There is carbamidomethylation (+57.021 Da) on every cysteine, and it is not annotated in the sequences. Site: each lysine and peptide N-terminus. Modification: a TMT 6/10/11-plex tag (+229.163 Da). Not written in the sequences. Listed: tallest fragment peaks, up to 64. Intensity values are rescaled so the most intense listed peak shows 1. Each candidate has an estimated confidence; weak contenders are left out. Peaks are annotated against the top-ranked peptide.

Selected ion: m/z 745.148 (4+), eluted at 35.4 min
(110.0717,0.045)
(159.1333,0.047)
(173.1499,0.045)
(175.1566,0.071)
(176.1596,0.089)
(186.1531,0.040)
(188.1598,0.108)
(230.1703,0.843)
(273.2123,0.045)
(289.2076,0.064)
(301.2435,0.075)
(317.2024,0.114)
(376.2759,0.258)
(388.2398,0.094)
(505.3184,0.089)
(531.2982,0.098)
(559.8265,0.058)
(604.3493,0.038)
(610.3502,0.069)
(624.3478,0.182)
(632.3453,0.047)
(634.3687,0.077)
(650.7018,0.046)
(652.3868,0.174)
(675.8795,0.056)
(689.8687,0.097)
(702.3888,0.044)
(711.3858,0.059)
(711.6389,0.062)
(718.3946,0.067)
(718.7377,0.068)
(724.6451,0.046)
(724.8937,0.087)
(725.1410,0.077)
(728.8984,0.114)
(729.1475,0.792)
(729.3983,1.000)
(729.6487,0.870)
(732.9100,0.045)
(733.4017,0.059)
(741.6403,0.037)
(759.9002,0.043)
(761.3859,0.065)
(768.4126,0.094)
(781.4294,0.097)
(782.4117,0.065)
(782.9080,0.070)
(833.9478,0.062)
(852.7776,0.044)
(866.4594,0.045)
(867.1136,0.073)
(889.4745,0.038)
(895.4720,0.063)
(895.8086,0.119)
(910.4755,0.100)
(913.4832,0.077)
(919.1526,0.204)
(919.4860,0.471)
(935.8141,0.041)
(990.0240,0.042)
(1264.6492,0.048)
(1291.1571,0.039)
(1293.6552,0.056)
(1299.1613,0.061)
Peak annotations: whole tag 230.1703; a(1) 289.2076; b(1) 317.2024; y(1) 376.2759; b(2) 388.2398; y(2) 505.3184; b(3) 531.2982; b(6)++ 559.8265; a(4) 604.3493; b(7)++ 624.3478; b(4) 632.3453; y(6)++ 634.3687; y(3) 652.3868; b(8)++ 689.8687; prec-CH4SO++++ 729.1475; prec-CH4SO++++ 13C 729.3983; prec-CH4SO++++ 13C2 729.6487; b(5) 761.3859; y(4) 781.4294; b(10)++ 782.4117; b(10)++ 13C 782.9080; y(5) 910.4755
Best candidate: SAE(+14.02)TEKEMANM(+15.99)KEEFEK
Est. probability: 85%
Theoretical neutral mass: 2976.5596 Da
Intensity explained: 63%
Bonds covered: 15 of 16
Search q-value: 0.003
Observed mass: 2976.563 Da
Residues the ladder does not order: A9-N10

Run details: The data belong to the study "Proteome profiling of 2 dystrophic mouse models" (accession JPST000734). The sample is from Mus musculus. Experimental condition: strain: C57BL/6 background; material: tibialis anterior muscle; health: mixed: healthy and Duchenne muscular dystrophy models; time: 16 weeks of age; multiplexed genotypes: wild type, mdx, mdx52 (3 mice each); fraction: IEF fraction 69. The digesting enzyme was trypsin. Instrument = Q Exactive; fragmentation = HCD.